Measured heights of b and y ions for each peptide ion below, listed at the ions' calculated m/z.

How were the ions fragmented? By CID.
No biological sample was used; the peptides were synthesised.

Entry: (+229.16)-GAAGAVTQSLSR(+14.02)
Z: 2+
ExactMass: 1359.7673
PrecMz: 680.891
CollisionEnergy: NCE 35
| mass/charge | Intensity | assignment |
| :-: | :-: | :-: |
| 276.17 | 500 | y2 |
| 287.19 | 1999 | b1 |
| 353.20 | 400 | y6++ |
| 358.23 | 3701 | b2 |
| 389.25 | 1000 | y3 |
| 402.73 | 500 | y7++ |
| 429.27 | 2800 | b3 |
| 438.25 | 200 | y8++ |
| 466.76 | 200 | y9++ |
| 476.28 | 1700 | y4 |
| 486.29 | 3798 | b4 |
| 502.28 | 600 | y10++ |
| 537.80 | 900 | y11++ |
| 557.32 | 6699 | b5 |
| 604.34 | 1000 | y5 |
| 656.39 | 9999 | b6 |
| 705.39 | 2300 | y6 |
| 757.44 | 3000 | b7 |
| 804.46 | 3300 | y7 |
| 875.49 | 1600 | y8 |
| 885.50 | 3601 | b8 |
| 932.52 | 4899 | y9 |
| 972.53 | 3300 | b9 |
| 1003.55 | 3899 | y10 |
| 1074.59 | 3000 | y11 |
| 1085.62 | 1800 | b10 |
| 1172.65 | 4799 | b11 |

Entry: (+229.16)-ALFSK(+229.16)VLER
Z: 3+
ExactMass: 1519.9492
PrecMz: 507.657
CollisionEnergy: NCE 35
| mass/charge | Intensity | assignment |
| :-: | :-: | :-: |
| 175.12 | 1400 | y1 |
| 301.21 | 500 | b1 |
| 304.16 | 100 | y2 |
| 414.29 | 600 | b2 |
| 417.25 | 200 | y3 |
| 437.29 | 100 | y5++ |
| 480.81 | 200 | y6++ |
| 503.33 | 100 | b5++ |
| 516.31 | 100 | y4 |
| 552.86 | 3601 | b6++ |
| 554.34 | 1000 | y7++ |
| 561.36 | 500 | b3 |
| 609.40 | 3701 | b7++ |
| 610.88 | 1000 | y8++ |
| 648.39 | 200 | b4 |
| 673.93 | 9999 | b8++ |

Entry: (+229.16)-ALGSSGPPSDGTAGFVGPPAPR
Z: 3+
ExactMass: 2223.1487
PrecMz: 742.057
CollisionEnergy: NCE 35
| mass/charge | Intensity | assignment |
| :-: | :-: | :-: |
| 269.16 | 213 | y5++ |
| 272.17 | 532 | y2 |
| 301.21 | 319 | b1 |
| 343.21 | 106 | y3 |
| 414.29 | 851 | b2 |
| 440.26 | 213 | y4 |
| 449.25 | 106 | y9++ |
| 471.31 | 213 | b3 |
| 535.29 | 213 | y11++ |
| 537.31 | 9999 | y5 |
| 558.34 | 745 | b4 |
| 594.34 | 5636 | y6 |
| 621.32 | 106 | y13++ |
| 645.38 | 958 | b5 |
| 664.83 | 851 | y14++ |
| 693.40 | 3724 | y7 |
| 702.40 | 2553 | b6 |
| 713.36 | 532 | y15++ |
| 761.89 | 1170 | y16++ |
| 790.40 | 213 | y17++ |
| 799.45 | 213 | b7 |
| 833.91 | 213 | y18++ |
| 840.47 | 851 | y8 |
| 877.43 | 106 | y19++ |
| 896.50 | 106 | b8 |
| 897.49 | 2234 | y9 |
| 968.53 | 851 | y10 |
| 983.54 | 319 | b9 |
| 1069.58 | 106 | y11 |
| 1098.56 | 319 | b10 |
| 1126.60 | 106 | y12 |
| 1256.63 | 319 | b12 |
| 1327.67 | 532 | b13 |
| 1328.66 | 319 | y14 |
| 1384.69 | 213 | b14 |
| 1687.85 | 213 | b17 |

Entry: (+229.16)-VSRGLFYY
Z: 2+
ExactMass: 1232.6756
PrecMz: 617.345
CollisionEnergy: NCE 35
| mass/charge | Intensity | assignment |
| :-: | :-: | :-: |
| 182.08 | 200 | y1 |
| 315.20 | 500 | b4++ |
| 329.24 | 900 | b1 |
| 345.14 | 1800 | y2 |
| 371.74 | 600 | b5++ |
| 409.71 | 200 | y6++ |
| 416.27 | 400 | b2 |
| 445.28 | 3401 | b6++ |
| 453.23 | 300 | y7++ |
| 492.21 | 400 | y3 |
| 526.81 | 9999 | b7++ |
| 572.37 | 700 | b3 |
| 605.30 | 200 | y4 |
| 742.48 | 700 | b5 |
| 818.42 | 300 | y6 |
| 889.55 | 1899 | b6 |
| 905.45 | 2099 | y7 |
| 1052.61 | 800 | b7 |

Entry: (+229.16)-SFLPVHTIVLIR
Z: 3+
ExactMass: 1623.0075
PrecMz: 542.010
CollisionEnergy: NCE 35
| mass/charge | Intensity | assignment |
| :-: | :-: | :-: |
| 175.12 | 454 | y1 |
| 288.20 | 341 | y2 |
| 317.20 | 227 | b1 |
| 401.29 | 909 | y3 |
| 426.28 | 4885 | y7++ |
| 455.77 | 4204 | b6++ |
| 464.27 | 909 | b2 |
| 500.36 | 3181 | y4 |
| 506.29 | 3181 | b7++ |
| 524.34 | 568 | y9++ |
| 562.84 | 454 | b8++ |
| 577.35 | 5908 | b3 |
| 612.37 | 1817 | b9++ |
| 613.44 | 4658 | y5 |
| 668.91 | 1136 | b10++ |
| 674.41 | 341 | b4 |
| 714.49 | 8183 | y6 |
| 725.46 | 682 | b11++ |
| 773.48 | 9999 | b5 |
| 851.55 | 1704 | y7 |
| 950.61 | 227 | y8 |
| 1047.67 | 114 | y9 |

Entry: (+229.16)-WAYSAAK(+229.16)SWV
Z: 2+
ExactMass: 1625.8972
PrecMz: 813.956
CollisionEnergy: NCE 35
| mass/charge | Intensity | assignment |
| :-: | :-: | :-: |
| 416.25 | 3899 | b1 |
| 487.29 | 4399 | b2 |
| 606.33 | 100 | y9++ |
| 618.86 | 9999 | b7++ |
| 650.35 | 3601 | b3 |
| 662.38 | 6601 | b8++ |
| 737.38 | 3200 | b4 |
| 748.46 | 2500 | y4 |
| 755.42 | 8900 | b9++ |
| 819.49 | 1800 | y5 |
| 879.46 | 2199 | b6 |
| 890.53 | 2800 | y6 |
| 977.56 | 5497 | y7 |
| 1140.63 | 5400 | y8 |
| 1211.66 | 6000 | y9 |
| 1236.71 | 200 | b7 |
| 1323.75 | 200 | b8 |

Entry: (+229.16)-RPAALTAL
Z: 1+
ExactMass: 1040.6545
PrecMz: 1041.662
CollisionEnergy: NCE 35
| mass/charge | Intensity | assignment |
| :-: | :-: | :-: |
| 386.27 | 8500 | b1 |
| 483.32 | 300 | b2 |
| 554.36 | 800 | b3 |
| 625.40 | 1600 | b4 |
| 656.40 | 3601 | y7 |
| 738.48 | 2199 | b5 |
| 839.53 | 2800 | b6 |
| 910.57 | 9999 | b7 |

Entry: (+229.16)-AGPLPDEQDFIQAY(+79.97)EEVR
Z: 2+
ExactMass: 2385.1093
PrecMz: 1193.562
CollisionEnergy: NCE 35
| mass/charge | Intensity | assignment |
| :-: | :-: | :-: |
| 358.23 | 400 | b2 |
| 403.23 | 200 | y3 |
| 455.28 | 300 | b3 |
| 532.27 | 300 | y4 |
| 568.37 | 1999 | b4 |
| 775.30 | 700 | y5 |
| 780.45 | 5297 | b6 |
| 803.84 | 400 | y12++ |
| 846.34 | 1200 | y6 |
| 861.36 | 300 | y13++ |
| 909.49 | 1600 | b7 |
| 966.42 | 300 | y15++ |
| 974.40 | 400 | y7 |
| 1014.95 | 500 | y16++ |
| 1037.55 | 1500 | b8 |
| 1043.46 | 900 | y17++ |
| 1087.48 | 1800 | y8 |
| 1152.57 | 9999 | b9 |
| 1234.55 | 4799 | y9 |
| 1299.64 | 1100 | b10 |
| 1349.58 | 1100 | y10 |
| 1412.73 | 1899 | b11 |
| 1477.64 | 200 | y11 |
| 1540.78 | 1000 | b12 |
| 1606.68 | 1100 | y12 |
| 1611.82 | 500 | b13 |
| 1721.71 | 600 | y13 |
| 1818.76 | 1899 | y14 |
| 1854.85 | 200 | b14 |
| 1931.84 | 400 | y15 |
| 1983.89 | 200 | b15 |

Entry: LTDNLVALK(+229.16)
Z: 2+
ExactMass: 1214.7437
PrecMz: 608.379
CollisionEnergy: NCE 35
| mass/charge | Intensity | assignment |
| :-: | :-: | :-: |
| 330.17 | 400 | b3 |
| 376.28 | 8598 | y1 |
| 443.80 | 200 | y6++ |
| 444.21 | 500 | b4 |
| 489.36 | 5698 | y2 |
| 501.31 | 400 | y7++ |
| 551.84 | 400 | y8++ |
| 557.29 | 3200 | b5 |
| 560.40 | 9999 | y3 |
| 656.36 | 3899 | b6 |
| 659.47 | 6298 | y4 |
| 727.40 | 1800 | b7 |
| 772.55 | 300 | y5 |
| 840.48 | 2300 | b8 |
| 886.59 | 300 | y6 |
| 1001.62 | 200 | y7 |

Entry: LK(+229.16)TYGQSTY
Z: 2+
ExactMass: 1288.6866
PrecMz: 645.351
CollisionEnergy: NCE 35
| mass/charge | Intensity | assignment |
| :-: | :-: | :-: |
| 283.13 | 1230 | y2 |
| 370.16 | 1077 | y3 |
| 460.77 | 1384 | b6++ |
| 471.35 | 3076 | b2 |
| 498.22 | 923 | y4 |
| 504.29 | 1692 | b7++ |
| 555.24 | 9999 | y5 |
| 572.40 | 2153 | b3 |
| 588.81 | 154 | y8++ |
| 718.30 | 1538 | y6 |
| 735.46 | 2922 | b4 |
| 792.48 | 923 | b5 |
| 819.35 | 2307 | y7 |
| 920.54 | 4768 | b6 |
| 1007.57 | 1999 | b7 |

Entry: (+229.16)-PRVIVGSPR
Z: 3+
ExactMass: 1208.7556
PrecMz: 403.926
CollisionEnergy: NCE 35
| mass/charge | Intensity | assignment |
| :-: | :-: | :-: |
| 175.12 | 2903 | y1 |
| 242.17 | 7255 | b2++ |
| 258.15 | 323 | y5++ |
| 272.17 | 1290 | y2 |
| 291.70 | 1936 | b3++ |
| 314.69 | 484 | y6++ |
| 327.22 | 1129 | b1 |
| 348.24 | 2903 | b4++ |
| 359.20 | 1612 | y3 |
| 364.23 | 806 | y7++ |
| 397.78 | 4194 | b5++ |
| 416.23 | 8871 | y4 |
| 426.29 | 2097 | b6++ |
| 442.28 | 806 | y8++ |
| 469.80 | 9999 | b7++ |
| 483.32 | 806 | b2 |
| 515.29 | 7904 | y5 |
| 518.33 | 3872 | b8++ |
| 582.39 | 323 | b3 |
| 628.38 | 2419 | y6 |
| 695.48 | 645 | b4 |
| 727.45 | 1936 | y7 |
| 851.57 | 323 | b6 |
| 938.60 | 484 | b7 |

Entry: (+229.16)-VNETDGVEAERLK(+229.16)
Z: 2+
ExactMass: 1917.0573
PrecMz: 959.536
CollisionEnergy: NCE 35
| mass/charge | Intensity | assignment |
| :-: | :-: | :-: |
| 329.24 | 345 | b1 |
| 376.28 | 575 | y1 |
| 443.28 | 115 | b2 |
| 489.36 | 345 | y2 |
| 565.84 | 1954 | y8++ |
| 572.32 | 1265 | b3 |
| 645.46 | 1494 | y3 |
| 673.37 | 690 | b4 |
| 715.36 | 115 | b11++ |
| 738.40 | 115 | y11++ |
| 771.90 | 460 | b12++ |
| 774.50 | 920 | y4 |
| 788.40 | 9652 | b5 |
| 795.42 | 575 | y12++ |
| 845.54 | 2184 | y5 |
| 944.49 | 690 | b7 |
| 974.58 | 575 | y6 |
| 1073.65 | 1494 | y7 |
| 1130.67 | 9999 | y8 |
| 1144.57 | 345 | b9 |
| 1245.70 | 920 | y9 |
| 1273.61 | 1034 | b10 |
| 1346.75 | 1149 | y10 |
| 1429.71 | 460 | b11 |
| 1475.79 | 230 | y11 |
| 1542.80 | 345 | b12 |
| 1589.83 | 1149 | y12 |

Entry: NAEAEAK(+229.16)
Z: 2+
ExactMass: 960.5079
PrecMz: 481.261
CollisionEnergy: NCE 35
| mass/charge | Intensity | assignment |
| :-: | :-: | :-: |
| 186.09 | 3300 | b2 |
| 315.13 | 4199 | b3 |
| 324.20 | 200 | y4++ |
| 376.28 | 8100 | y1 |
| 386.17 | 4499 | b4 |
| 388.72 | 1899 | y5++ |
| 424.24 | 1000 | y6++ |
| 447.31 | 9999 | y2 |
| 515.21 | 4799 | b5 |
| 576.36 | 7997 | y3 |
| 586.25 | 3501 | b6 |
| 647.39 | 8998 | y4 |
| 776.44 | 2800 | y5 |